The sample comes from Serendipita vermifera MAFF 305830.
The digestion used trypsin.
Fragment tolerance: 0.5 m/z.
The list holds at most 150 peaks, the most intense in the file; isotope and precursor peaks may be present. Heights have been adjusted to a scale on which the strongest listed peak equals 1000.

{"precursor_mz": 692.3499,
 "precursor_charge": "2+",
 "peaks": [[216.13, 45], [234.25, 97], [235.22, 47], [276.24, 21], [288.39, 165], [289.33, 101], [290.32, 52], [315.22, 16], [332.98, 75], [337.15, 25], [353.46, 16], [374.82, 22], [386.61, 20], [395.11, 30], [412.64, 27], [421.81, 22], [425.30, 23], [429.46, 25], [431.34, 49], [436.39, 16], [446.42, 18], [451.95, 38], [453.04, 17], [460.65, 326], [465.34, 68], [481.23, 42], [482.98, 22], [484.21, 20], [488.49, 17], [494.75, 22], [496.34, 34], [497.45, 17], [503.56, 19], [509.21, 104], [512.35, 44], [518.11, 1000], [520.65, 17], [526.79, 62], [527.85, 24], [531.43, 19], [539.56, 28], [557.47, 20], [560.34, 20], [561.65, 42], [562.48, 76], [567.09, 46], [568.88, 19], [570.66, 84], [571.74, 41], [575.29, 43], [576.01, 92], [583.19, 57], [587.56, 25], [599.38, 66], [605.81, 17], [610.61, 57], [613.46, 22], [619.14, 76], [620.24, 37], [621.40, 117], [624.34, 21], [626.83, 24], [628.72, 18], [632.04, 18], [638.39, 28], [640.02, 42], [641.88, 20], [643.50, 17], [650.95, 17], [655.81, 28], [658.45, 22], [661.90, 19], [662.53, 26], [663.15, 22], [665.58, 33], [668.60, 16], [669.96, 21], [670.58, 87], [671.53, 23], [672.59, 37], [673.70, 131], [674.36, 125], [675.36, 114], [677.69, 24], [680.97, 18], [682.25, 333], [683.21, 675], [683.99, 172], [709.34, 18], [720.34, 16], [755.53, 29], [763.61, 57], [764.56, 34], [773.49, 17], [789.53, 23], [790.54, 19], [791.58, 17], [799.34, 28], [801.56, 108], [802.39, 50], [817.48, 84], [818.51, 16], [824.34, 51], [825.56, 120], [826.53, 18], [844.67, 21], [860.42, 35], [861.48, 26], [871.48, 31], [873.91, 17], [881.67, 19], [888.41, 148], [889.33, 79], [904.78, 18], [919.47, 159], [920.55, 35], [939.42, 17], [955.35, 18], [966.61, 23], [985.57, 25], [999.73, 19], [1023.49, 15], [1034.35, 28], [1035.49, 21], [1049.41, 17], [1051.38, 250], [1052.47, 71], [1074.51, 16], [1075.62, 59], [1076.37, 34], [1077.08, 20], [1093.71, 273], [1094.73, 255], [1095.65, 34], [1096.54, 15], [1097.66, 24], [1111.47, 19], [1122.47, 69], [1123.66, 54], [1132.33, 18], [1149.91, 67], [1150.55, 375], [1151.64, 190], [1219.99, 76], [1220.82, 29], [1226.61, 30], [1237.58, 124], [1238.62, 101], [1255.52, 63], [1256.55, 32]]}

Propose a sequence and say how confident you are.
1. FSDDRPVAYVSK | high, 99%

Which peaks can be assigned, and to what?
m/z 518.11: y9^2
m/z 683.21: precursor-H2O^2
m/z 1150.55: b10
m/z 460.65: y8^2
m/z 1051.38: b9
m/z 1151.64: b10 isotope
m/z 919.47: y8
m/z 888.41: b8
m/z 1237.58: b11
m/z 621.40: b5
m/z 1238.62: b11 isotope
m/z 234.25: y2
m/z 817.48: b7
m/z 889.33: b8 isotope
m/z 1052.47: b9 isotope
m/z 216.13: y2-H2O
m/z 920.55: y8 isotope
m/z 496.34: y4
m/z 871.48: b8-NH3
m/z 799.34: b7-H2O
m/z 818.51: b7 isotope